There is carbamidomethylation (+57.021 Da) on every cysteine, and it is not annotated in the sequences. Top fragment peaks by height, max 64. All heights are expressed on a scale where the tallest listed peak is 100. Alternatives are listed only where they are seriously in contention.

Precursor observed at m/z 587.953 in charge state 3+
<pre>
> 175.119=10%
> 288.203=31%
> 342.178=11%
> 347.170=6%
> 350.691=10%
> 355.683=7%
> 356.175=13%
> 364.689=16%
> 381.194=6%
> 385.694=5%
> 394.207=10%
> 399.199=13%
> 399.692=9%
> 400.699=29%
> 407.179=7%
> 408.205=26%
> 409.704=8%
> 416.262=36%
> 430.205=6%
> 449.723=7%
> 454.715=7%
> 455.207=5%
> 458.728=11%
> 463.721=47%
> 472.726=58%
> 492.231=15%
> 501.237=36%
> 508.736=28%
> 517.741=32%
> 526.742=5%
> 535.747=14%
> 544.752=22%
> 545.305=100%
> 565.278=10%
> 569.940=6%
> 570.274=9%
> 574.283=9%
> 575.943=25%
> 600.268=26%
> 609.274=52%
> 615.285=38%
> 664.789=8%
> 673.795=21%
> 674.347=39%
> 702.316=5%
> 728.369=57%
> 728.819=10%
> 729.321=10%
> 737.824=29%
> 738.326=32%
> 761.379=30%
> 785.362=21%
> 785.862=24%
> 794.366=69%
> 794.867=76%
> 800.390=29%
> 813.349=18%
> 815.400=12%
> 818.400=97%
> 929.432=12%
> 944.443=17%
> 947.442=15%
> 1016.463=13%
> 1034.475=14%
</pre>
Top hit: not identified
Precursor neutral mass: 1760.837 Da

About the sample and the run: The specimen is from Mus musculus. Recorded for this sample: genotype: humanized sickle cell disease (Townes); material: urinary exosomes. Proteins were subjected to digestion with trypsin. Mass spectrometer LTQ Orbitrap, fragmentation CID.